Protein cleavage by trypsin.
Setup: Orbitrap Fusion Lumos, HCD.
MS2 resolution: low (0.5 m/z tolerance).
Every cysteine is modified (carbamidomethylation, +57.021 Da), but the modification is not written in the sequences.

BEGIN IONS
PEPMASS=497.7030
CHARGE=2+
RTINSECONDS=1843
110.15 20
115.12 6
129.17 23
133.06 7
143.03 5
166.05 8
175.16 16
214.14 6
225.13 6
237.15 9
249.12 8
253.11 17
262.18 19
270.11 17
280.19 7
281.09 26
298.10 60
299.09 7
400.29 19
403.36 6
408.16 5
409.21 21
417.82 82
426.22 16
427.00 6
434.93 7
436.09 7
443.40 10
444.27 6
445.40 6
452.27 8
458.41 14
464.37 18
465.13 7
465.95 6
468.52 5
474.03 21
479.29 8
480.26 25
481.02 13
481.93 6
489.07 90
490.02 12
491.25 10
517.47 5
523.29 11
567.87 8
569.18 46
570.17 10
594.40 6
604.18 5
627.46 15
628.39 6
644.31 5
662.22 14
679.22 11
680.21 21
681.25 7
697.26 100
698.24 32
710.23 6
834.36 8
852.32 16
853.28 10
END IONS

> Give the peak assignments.
175.16 -> y1 +R, 262.18 -> y2 +S, 409.21 -> y3 +F, 569.18 -> y4 +C, 697.26 -> y5 +Q, 834.36 -> y6 +H, 417.82 -> y6^2, 298.10 -> b2 +CH, 426.22 -> b3 +Q, 280.19 -> b2-H2O, 408.16 -> b3-H2O, 133.06 -> a1, 270.11 -> a2, 489.07 -> precursor-H2O^2, 110.15 -> imm H, 570.17 -> y4 iso1, 698.24 -> y5 iso1

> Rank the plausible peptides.
CHQCFSR
Reliability: confident, 99%

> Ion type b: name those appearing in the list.
b2 and b3.

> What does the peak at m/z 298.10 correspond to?
Peak at m/z 298.10, assigned b2: the first 2 residues (CH), charge 1+.